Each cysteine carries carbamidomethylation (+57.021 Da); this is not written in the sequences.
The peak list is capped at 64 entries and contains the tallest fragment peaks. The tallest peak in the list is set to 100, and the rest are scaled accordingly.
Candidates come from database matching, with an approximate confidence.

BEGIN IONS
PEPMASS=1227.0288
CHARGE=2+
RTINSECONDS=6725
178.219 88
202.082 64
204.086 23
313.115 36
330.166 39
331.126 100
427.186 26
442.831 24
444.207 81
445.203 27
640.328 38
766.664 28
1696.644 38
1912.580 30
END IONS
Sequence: NSELLTVEYEEFNHQDWEGN
Confidence in the match: 0.60
Other contenders: something else - 0.40
Neutral mass: 2452.043 Da
Matched peaks:
202.082 b2
313.115 b3-H2O
330.166 int. SEL
331.126 b3
427.186 b4-NH3
444.207 b4
640.328 b6-H2O
1696.644 y13

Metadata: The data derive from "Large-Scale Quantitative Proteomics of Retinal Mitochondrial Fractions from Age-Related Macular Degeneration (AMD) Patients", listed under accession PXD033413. Biological source: Homo sapiens. Peptides were produced with trypsin as the protease. Mass spectrometer used: Orbitrap Fusion Lumos.